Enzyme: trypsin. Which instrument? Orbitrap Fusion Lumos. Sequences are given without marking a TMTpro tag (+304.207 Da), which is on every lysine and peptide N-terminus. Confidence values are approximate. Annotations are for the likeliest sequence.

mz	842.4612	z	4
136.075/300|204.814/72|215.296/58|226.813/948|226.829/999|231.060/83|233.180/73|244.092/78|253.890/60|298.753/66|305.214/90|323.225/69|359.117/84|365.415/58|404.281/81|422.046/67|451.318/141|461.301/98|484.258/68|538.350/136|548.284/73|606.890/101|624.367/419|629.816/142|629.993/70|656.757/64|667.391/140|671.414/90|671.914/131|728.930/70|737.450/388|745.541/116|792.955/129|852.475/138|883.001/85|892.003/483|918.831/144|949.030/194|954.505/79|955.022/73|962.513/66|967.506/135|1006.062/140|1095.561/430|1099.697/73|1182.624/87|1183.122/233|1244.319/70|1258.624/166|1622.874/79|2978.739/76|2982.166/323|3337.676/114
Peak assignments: y1 (451.318), y2 (538.350), y3 (667.391), y4 (1099.697), y5^2 (606.890), y6^2 (671.414), y7^2 (728.930), y8^2 (792.955), y10^2 (892.003), y11^2 (949.030), b1 (404.281), b2 (461.301), b3 (624.367), b4 (737.450), b5 (852.475), b6 (967.506), b7 (1095.561), b8 (1258.624), y10-18^2 (883.001), int N[Deamidated]D (231.060), int DQ (244.092), int N[Deamidated]DQ (359.117), immonium Y (136.075), cleaved tag (305.214), y6^2 13C (671.914)
Best match: VGYIN[Deamidated]DQYVLNPTQDELKESK [high]
Elemental formula: C132[13C]21H243N29[15N]6O48; Calculated mass: 3365.8176 Da; Precursor error: -0.6 ppm; Intensity explained: 49%; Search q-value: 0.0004; Order not shown by the fragments: V9-L10, P12-T13